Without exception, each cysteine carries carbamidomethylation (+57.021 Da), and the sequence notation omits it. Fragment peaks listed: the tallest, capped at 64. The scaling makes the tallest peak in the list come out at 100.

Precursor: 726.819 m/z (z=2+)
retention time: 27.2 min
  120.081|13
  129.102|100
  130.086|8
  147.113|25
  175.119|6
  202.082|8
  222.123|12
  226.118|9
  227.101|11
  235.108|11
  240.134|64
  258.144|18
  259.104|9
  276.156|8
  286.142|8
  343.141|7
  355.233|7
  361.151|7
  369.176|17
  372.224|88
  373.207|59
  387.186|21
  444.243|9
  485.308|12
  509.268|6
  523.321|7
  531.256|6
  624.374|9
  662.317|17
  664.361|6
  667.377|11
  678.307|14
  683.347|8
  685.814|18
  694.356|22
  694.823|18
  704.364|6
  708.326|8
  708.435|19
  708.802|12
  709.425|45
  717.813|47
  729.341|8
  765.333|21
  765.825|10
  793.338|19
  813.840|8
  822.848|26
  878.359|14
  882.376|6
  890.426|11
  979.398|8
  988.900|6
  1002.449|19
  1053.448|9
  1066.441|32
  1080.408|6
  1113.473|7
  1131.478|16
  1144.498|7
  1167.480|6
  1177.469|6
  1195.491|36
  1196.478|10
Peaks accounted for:
mz,ion
147.11,y1
276.16,y2
373.21,y3
444.24,y4
678.31,y6
793.34,y7
1066.44,y9
1195.49,y10
258.14,b2
387.19,b3
1177.47,b10
129.10,y1-H2O
130.09,y1-NH3
729.34,y7-CH4SO
1002.45,y9-CH4SO
240.13,b2-H2O
369.18,b3-H2O
694.82,precursor-CH4SO++
717.81,precursor-H2O++
531.26,KESW internal
Proposed sequence: EKESWDM(+15.99)SAPEK
Estimated probability: 99%
Elemental formula: C61H93N15O24S; Explained intensity: 48%; Bond coverage: 8 of 11; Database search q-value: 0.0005; Protein's organism: Marchantia polymorpha

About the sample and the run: The biological source of the sample is Marchantia polymorpha. Enzyme used for proteolysis: trypsin. Instrument used: Q Exactive Plus. Fragmentation used: HCD.